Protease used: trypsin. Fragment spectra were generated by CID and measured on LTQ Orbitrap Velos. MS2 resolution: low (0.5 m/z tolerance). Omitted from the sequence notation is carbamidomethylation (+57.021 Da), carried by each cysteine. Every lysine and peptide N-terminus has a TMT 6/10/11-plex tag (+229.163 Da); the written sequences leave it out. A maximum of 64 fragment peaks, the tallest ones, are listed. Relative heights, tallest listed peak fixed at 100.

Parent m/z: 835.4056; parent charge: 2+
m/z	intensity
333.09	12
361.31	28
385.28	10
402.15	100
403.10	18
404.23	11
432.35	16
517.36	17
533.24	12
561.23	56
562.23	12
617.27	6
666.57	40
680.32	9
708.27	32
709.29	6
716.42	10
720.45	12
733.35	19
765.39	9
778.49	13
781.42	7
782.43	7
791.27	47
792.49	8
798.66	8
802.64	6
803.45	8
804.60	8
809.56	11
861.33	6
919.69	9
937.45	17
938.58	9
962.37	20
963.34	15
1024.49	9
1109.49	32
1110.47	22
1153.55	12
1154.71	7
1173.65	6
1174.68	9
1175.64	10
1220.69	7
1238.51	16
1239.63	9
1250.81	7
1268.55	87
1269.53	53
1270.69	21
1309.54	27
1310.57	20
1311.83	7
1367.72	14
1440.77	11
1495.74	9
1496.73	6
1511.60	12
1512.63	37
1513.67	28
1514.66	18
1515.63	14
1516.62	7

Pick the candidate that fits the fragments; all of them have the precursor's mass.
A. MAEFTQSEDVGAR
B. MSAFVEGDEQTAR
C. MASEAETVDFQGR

Best fit: A

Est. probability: 99%
Peaks accounted for: 402.15 is y4; 1268.55 is b9; 561.23 is b3; 1269.53 is b9 13C; 791.27 is b5-H2O; 1109.49 is y10; 708.27 is b4; 361.31 is b1; 1309.54 is y12; 1110.47 is y10 13C; 962.37 is y9; 1310.57 is y12 13C; 733.35 is y7; 403.10 is y4 13C; 517.36 is y5; 937.45 is b6; 1238.51 is y11; 432.35 is b2; 963.34 is y9 13C; 1367.72 is b10; 333.09 is a1; 533.24 is a3; 562.23 is b3 13C; 1153.55 is b8; 385.28 is y4-NH3; 938.58 is b6 13C; 1495.74 is b12; 680.32 is a4; 1239.63 is y11 13C; 1024.49 is b7; 1154.71 is b8 13C; 781.42 is a5; 861.33 is y8; 1496.73 is b12 13C; 709.29 is b4 13C